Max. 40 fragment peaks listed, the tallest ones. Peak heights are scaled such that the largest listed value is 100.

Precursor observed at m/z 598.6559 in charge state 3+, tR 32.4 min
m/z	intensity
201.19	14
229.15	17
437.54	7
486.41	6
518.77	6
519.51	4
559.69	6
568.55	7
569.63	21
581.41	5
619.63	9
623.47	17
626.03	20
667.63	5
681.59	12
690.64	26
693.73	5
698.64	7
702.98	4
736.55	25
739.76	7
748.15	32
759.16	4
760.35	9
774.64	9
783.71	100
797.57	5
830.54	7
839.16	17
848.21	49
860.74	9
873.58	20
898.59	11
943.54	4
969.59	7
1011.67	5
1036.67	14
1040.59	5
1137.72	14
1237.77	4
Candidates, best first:
#1 VEADELTYHLHIVVR | very strong, 99%
Calculated mass: 1792.9472 Da | Mass error: -0.7 ppm | Explained intensity: 78% | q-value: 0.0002 | Precursor neutral mass: 1792.946 Da
Peak annotations: y13^2 783.71, y14^2 848.21, y12^2 748.15, y11^2 690.64, y6 736.55, y9^2 569.63, y7 873.58, y10^2 626.03, y5 623.47, y14-H2O^2 839.16, b2 229.15, a2 201.19, y8 1036.67, y9 1137.72, y11-H2O^2 681.59, y13-H2O^2 774.64, y7^2 437.54, y8^2 518.77, y4 486.41, b9-H2O 1040.59

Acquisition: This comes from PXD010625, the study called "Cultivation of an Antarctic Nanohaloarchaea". Sample details: run type: fraction series; organism: Candidatus Nanohaloarchaeum antarcticus with Halorubrum lacusprofundi (enrichment co-culture); material: cells (whole cell protein extract); extract: SDS-PAGE gel slice, in-gel trypsin digest; fraction: gel slice 52-95 kDa. Digested with trypsin. Acquisition instrument: Orbitrap Fusion Lumos. Fragments were measured at unit resolution, so match them within 0.5 m/z.